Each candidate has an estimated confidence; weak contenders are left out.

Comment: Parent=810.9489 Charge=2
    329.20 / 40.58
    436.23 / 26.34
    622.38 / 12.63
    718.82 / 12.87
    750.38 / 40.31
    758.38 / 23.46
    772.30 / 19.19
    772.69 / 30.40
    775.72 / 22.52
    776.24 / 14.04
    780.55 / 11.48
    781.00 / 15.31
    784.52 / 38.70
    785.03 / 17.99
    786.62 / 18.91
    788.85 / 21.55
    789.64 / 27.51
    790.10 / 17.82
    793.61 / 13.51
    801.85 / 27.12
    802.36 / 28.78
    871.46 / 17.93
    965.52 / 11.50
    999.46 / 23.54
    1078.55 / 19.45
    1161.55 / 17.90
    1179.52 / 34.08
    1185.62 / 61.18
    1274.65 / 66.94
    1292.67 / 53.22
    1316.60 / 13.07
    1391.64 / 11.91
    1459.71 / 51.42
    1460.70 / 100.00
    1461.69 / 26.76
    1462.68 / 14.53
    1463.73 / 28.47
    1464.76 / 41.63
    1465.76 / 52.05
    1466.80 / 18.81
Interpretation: [TMTpro]-MWQSQLTIPGR
Confidence in the match: confident
Modifications: a TMTpro tag on the N-terminus | Elemental formula: C66[13C]7H118N18[15N]2O19S | Calculated mass: 1619.8778 Da | Precursor mass error: +3.3 ppm | Intensity explained: 43% | Cleavages seen: 8 of 10 | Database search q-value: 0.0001 | From protein: Peptidase S45, penicillin amidase (KY5_0653c, A0A291Q1Q8) | Taxon: Streptomyces formicae
Peak assignments: 329.20 -> y3 | 436.23 -> b1 | 622.38 -> b2 | 750.38 -> b3 | 784.52 -> y7 | 801.85 -> p-H2O^2 | 871.46 -> y8 | 965.52 -> b5 | 999.46 -> y9 | 1078.55 -> b6 | 1161.55 -> b7-H2O | 1179.52 -> b7 | 1185.62 -> y10 | 1274.65 -> b8-H2O | 1292.67 -> b8

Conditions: The sample was sourced from Streptomyces formicae. Recorded for this sample: material: whole-cell biomass; medium: SFM agar; time: 5 days growth. The sample was digested using trypsin. The spectra come from Orbitrap Eclipse, and fragmentation was by CID. Fragment tolerance: 0.5 m/z.